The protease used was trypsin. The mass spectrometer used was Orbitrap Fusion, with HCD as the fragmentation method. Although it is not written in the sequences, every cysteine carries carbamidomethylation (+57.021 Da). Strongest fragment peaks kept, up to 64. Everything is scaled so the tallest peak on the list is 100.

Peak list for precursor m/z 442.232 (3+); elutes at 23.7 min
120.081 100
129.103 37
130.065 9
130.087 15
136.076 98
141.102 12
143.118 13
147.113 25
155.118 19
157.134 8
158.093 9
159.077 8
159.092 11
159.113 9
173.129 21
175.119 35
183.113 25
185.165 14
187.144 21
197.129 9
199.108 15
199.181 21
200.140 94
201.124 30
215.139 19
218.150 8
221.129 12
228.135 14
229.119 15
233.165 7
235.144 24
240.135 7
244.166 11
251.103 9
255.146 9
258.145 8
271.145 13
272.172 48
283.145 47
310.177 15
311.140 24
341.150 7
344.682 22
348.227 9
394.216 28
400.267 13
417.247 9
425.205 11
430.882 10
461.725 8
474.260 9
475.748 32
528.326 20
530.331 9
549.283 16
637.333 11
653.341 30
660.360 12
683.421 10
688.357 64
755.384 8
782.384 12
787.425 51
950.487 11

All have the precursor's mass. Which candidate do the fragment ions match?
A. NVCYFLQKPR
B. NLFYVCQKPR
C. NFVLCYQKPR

B. Count the b and y ions that match: 4 for A, 13 for B and 4 for C.

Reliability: 99%
Ions assigned: F immonium 120.081, Y immonium 136.076, y1-NH3 158.093, y1 175.119, a2 200.140, b2 228.135, y2-NH3 255.146, y2 272.172, FY-CO internal 283.145, FY internal 311.140, y5(2+) 344.682, y6(2+) 394.216, y3 400.267, y7(2+) 475.748, y4 528.326, y8(2+) 549.283, b5 637.333, y5 688.357, y6 787.425, y7 950.487